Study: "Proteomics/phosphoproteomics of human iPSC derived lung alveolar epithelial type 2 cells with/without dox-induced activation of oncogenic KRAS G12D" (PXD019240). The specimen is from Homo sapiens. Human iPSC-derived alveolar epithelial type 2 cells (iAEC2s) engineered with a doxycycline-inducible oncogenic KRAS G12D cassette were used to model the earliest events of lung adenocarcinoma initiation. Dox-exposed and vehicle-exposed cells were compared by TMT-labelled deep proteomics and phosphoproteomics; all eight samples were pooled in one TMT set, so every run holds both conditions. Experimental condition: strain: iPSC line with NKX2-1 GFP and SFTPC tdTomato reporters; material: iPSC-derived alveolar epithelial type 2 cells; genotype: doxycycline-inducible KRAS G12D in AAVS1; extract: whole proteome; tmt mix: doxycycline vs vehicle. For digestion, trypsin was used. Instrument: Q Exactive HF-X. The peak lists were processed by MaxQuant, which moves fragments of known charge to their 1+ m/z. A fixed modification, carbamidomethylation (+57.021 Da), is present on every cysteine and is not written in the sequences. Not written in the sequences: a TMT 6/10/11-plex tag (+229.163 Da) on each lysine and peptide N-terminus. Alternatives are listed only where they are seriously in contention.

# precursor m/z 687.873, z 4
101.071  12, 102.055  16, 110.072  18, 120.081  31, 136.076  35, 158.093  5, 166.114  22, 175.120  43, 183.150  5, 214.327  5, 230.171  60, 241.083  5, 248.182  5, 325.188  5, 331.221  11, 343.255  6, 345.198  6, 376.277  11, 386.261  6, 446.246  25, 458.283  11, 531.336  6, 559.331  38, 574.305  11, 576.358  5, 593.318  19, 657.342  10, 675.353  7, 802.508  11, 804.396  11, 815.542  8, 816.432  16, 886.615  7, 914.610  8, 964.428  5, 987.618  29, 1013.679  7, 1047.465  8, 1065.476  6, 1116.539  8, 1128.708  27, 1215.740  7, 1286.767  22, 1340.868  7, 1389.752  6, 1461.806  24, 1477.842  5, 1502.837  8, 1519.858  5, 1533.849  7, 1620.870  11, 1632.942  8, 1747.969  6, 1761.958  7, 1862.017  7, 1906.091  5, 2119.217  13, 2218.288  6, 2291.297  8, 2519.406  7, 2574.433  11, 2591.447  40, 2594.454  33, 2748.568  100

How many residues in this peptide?
19 amino acid residues.

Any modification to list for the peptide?
Negative.

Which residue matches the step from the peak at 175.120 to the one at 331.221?
Observed difference: 156.101. Matching residue: arginine (R). Residue mass: 156.101.

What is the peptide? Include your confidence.
DTLQEANDILNNLKDFDRR
Probability: 0.99

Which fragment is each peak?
{"y1": 175.120, "y2": 331.221, "y2++": 166.114, "y4": 593.318, "y10": 1519.858, "y11": 1632.942, "y12": 1747.969, "y13": 1862.017, "b1": 345.198, "b2": 446.246, "b3": 559.331, "b5": 816.432, "b8": 1116.539, "y1-NH3": 158.093, "y9-NH3": 1389.752, "y10-NH3": 1502.837, "a3": 531.336, "imm. Q": 101.071, "imm. E": 102.055, "imm. F": 120.081, "tag ion": 230.171}

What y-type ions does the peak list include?
y1, y2, y4, y10, y11, y12 and y13.

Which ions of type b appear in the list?
b1, b2, b3, b5 and b8.